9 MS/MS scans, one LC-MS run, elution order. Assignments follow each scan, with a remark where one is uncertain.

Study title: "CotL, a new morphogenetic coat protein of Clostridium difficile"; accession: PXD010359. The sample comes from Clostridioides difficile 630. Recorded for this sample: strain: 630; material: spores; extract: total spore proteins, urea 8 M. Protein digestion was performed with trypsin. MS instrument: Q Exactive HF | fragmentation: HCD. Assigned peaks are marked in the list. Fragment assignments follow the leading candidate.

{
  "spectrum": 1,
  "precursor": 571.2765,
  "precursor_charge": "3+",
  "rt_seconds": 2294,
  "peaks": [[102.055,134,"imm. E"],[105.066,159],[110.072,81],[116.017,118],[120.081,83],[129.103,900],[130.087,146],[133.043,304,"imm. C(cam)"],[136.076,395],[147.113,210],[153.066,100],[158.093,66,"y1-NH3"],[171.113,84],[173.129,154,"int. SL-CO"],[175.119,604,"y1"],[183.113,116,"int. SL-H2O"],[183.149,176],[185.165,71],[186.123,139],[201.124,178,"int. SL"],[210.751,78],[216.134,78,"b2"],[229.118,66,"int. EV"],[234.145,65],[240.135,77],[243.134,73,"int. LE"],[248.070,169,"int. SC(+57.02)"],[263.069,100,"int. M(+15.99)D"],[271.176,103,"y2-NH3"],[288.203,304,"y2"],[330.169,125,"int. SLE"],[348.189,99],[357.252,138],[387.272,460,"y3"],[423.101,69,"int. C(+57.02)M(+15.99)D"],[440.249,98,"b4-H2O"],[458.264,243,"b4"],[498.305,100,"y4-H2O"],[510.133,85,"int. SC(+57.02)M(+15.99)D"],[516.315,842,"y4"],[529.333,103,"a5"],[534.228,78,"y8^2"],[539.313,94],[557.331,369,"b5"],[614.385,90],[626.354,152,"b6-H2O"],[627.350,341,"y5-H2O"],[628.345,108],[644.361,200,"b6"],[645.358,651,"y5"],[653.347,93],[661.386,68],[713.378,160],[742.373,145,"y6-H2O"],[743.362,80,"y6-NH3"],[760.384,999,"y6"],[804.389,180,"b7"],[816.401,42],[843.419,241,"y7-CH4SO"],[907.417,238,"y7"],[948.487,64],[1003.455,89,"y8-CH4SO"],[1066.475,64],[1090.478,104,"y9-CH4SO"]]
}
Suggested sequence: KSLEVSC(+57.02)M(+15.99)DEEVIR at M+1
Reliability: 0.99
Modified residues: carbamidomethylation on C7 and oxidation on M8
Calculated monoisotopic mass: 1709.7964 Da
Intensity explained: 68%
Bonds covered: 11 of 13
Neutral mass: 1710.808 Da (M+1 peak)
Order taken from the database: K1-S2, L3-E4

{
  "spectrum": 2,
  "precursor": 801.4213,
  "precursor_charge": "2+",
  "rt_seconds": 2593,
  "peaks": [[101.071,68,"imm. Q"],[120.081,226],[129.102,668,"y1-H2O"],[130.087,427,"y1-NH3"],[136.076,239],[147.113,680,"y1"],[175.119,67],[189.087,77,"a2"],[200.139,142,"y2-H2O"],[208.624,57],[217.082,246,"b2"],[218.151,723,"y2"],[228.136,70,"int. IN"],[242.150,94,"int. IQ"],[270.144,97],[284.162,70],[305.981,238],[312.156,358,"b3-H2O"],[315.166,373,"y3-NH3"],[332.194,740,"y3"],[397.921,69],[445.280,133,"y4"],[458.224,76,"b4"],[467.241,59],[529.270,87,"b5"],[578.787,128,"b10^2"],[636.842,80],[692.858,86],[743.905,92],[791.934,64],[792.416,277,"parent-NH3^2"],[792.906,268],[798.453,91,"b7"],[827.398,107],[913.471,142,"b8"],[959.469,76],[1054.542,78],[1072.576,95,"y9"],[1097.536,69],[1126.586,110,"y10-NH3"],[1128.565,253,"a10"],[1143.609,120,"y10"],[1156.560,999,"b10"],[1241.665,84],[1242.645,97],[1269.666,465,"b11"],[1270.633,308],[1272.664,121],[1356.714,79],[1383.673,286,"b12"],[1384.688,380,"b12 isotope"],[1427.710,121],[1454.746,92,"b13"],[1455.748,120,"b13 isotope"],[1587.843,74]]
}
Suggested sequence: DTIQALRDNEINAK at M+1
Reliability: 0.99
Modified residues: none
Calculated monoisotopic mass: 1599.8216 Da
Intensity explained: 74%
Bonds covered: 9 of 13
Neutral mass: 1600.828 Da (M+1 peak)
Order taken from the database: D1-T2, I3-Q4, L6-R7, N9-E10

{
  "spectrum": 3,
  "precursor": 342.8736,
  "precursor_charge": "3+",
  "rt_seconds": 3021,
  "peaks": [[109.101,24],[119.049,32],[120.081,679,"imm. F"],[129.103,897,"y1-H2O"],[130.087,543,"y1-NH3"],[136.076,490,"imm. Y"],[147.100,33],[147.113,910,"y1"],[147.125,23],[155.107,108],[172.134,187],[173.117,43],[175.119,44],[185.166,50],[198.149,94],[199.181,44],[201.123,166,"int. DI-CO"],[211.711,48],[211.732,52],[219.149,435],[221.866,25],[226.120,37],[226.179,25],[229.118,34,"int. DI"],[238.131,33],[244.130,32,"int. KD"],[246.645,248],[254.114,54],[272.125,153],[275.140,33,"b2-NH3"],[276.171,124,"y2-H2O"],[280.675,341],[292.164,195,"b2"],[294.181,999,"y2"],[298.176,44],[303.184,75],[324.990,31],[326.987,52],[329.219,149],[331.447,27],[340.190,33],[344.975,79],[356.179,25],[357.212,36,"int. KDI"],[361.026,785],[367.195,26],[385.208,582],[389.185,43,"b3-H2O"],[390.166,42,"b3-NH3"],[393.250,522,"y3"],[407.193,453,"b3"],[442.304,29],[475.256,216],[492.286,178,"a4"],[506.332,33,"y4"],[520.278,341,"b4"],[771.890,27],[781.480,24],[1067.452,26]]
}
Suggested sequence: YKDIIVFK at M+1
Reliability: 0.99
Modified residues: none
Calculated monoisotopic mass: 1024.5957 Da
Intensity explained: 61%
Bonds covered: 6 of 7
Neutral mass: 1025.599 Da (M+1 peak)
Order taken from the database: Y1-K2

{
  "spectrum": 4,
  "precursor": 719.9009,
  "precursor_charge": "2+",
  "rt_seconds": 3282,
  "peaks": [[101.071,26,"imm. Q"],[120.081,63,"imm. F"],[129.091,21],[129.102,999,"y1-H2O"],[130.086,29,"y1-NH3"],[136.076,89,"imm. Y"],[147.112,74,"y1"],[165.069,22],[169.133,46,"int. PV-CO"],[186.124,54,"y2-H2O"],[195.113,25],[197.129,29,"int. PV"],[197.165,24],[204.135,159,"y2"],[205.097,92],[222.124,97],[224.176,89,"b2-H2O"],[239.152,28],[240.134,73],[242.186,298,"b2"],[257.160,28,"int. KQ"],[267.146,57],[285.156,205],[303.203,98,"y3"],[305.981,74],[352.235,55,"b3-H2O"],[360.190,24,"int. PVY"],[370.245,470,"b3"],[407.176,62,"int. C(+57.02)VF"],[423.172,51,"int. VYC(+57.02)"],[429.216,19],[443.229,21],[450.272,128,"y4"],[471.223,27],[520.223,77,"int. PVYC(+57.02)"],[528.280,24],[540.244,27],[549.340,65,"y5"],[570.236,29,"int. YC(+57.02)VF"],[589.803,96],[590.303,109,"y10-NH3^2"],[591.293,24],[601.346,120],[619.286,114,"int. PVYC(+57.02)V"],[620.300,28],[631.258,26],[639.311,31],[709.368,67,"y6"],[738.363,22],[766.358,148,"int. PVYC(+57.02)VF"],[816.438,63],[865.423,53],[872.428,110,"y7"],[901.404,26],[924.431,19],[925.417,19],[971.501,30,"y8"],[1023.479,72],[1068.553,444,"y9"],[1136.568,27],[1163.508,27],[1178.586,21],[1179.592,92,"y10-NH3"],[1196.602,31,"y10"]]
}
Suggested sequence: IKQPVYC(+57.02)VFVGK at M+1
Reliability: 0.99
Modified residues: carbamidomethylation on C7
Calculated monoisotopic mass: 1436.7850 Da
Intensity explained: 74%
Bonds covered: 10 of 11
Neutral mass: 1437.787 Da (M+1 peak)
Order taken from the database: I1-K2

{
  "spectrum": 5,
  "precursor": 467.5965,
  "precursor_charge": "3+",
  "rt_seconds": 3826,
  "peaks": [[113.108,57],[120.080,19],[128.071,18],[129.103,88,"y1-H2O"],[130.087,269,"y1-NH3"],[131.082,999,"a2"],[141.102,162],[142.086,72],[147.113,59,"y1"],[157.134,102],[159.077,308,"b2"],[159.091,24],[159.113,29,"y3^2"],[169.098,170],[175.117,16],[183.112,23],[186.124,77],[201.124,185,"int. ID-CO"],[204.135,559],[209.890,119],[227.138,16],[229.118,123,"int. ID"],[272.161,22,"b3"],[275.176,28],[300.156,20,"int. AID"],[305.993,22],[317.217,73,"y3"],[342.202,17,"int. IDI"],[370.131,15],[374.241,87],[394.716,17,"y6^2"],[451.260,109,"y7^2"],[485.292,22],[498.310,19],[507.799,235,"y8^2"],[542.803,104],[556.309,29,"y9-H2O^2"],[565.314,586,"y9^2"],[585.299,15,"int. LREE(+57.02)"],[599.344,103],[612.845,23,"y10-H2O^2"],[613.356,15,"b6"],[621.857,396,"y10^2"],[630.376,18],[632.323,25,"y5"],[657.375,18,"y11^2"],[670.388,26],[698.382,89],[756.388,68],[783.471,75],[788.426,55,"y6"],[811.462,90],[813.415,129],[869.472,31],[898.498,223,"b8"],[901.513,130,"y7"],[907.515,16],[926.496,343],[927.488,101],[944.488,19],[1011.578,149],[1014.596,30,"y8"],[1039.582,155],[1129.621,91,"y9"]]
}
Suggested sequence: SAIDILREE(+57.02)GIK
Reliability: 0.30
Other possibilities: SAIDILRE(+57.02)EGIK 0.25; SAIDILREEGIK(+57.02) 0.10
Neutral mass: 1399.768 Da

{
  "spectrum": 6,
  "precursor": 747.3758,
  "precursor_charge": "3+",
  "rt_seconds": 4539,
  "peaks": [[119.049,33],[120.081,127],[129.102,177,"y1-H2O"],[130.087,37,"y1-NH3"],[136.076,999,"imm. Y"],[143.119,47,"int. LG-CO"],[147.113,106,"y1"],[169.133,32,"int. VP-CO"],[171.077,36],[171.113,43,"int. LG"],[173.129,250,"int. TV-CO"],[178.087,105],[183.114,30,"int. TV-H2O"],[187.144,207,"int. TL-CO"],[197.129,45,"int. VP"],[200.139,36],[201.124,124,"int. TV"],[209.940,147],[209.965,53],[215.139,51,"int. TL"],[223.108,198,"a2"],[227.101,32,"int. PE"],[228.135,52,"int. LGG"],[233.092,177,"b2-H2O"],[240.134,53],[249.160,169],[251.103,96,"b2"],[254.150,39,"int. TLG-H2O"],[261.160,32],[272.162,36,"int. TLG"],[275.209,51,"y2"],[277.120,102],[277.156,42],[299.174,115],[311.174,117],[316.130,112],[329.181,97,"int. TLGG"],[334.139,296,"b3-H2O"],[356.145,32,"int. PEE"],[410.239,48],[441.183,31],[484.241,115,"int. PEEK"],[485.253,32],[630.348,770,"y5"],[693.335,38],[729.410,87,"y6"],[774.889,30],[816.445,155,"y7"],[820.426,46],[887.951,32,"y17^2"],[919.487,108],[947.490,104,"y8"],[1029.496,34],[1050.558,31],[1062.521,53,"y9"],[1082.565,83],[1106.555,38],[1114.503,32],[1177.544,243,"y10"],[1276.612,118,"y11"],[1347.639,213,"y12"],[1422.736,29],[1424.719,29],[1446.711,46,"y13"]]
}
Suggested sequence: YSTLGGITVAVDDMSVPEEKK at M+1
Reliability: 0.99
Modified residues: none
Calculated monoisotopic mass: 2238.1090 Da
Intensity explained: 73%
Bonds covered: 13 of 20
Neutral mass: 2239.106 Da (M+1 peak)
Order taken from the database: Y1-S2, T3-L4, G5-T8, P17-E19

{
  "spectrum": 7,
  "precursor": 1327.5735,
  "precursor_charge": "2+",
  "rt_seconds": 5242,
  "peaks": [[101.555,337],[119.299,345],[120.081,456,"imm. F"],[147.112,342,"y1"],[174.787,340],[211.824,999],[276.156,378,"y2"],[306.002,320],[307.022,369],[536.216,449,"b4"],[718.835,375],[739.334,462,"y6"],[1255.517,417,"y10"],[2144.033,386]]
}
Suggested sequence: FLC(+57.02)DFTEDEIKNC(+57.02)IENAYDEK at M+1
Reliability: 0.90
Modified residues: carbamidomethylation on C3 and carbamidomethylation on C13
Calculated monoisotopic mass: 2652.1360 Da
Intensity explained: 42%
Bonds covered: 5 of 20
Neutral mass: 2653.132 Da (M+1 peak)
Order taken from the database: F1-D4, F5-K11, N12-E15, N16-D19

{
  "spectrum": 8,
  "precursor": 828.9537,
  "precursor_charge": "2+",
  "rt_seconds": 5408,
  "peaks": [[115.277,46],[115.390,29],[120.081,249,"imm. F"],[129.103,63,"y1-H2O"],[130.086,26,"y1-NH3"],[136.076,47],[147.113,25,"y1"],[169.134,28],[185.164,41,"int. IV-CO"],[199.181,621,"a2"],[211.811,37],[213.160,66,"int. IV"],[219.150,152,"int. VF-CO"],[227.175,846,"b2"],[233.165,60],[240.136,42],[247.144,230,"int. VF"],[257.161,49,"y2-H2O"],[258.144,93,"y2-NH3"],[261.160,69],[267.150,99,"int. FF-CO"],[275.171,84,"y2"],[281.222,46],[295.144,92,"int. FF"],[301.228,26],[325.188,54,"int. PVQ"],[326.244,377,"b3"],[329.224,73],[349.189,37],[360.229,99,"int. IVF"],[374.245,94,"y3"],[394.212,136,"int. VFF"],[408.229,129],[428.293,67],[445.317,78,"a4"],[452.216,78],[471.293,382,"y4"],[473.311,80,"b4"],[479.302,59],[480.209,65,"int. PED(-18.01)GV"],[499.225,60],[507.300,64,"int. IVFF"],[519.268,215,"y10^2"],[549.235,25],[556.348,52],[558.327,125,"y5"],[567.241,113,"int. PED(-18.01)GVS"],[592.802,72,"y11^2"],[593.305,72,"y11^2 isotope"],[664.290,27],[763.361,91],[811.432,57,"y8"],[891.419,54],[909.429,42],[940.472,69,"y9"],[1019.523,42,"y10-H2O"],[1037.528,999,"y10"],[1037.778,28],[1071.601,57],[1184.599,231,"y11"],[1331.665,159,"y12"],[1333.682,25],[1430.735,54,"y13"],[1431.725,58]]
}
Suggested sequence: IIVFFPED(-18.01)GVSPVQK
Reliability: 0.85
Modified residues: dehydration on D8
Calculated monoisotopic mass: 1655.8923 Da
Error: +0.3 ppm
Intensity explained: 82%
Bonds covered: 11 of 14
Neutral mass: 1655.893 Da
Order taken from the database: D8-V10

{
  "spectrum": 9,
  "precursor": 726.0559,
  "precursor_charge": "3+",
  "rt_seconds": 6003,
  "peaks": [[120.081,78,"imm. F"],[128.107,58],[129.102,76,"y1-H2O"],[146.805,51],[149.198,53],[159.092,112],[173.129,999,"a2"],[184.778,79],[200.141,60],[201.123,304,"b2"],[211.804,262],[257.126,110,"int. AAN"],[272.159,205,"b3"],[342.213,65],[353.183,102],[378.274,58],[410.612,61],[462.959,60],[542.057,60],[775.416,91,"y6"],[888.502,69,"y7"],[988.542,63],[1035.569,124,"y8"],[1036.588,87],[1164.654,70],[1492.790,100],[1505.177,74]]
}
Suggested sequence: SIAANLLDDVQFIEELKEK at M+1
Reliability: 0.85
Modified residues: none
Calculated monoisotopic mass: 2174.1471 Da
Intensity explained: 58%
Bonds covered: 5 of 18
Neutral mass: 2175.146 Da (M+1 peak)
Order taken from the database: S1-I2, A4-Q11, E14-K19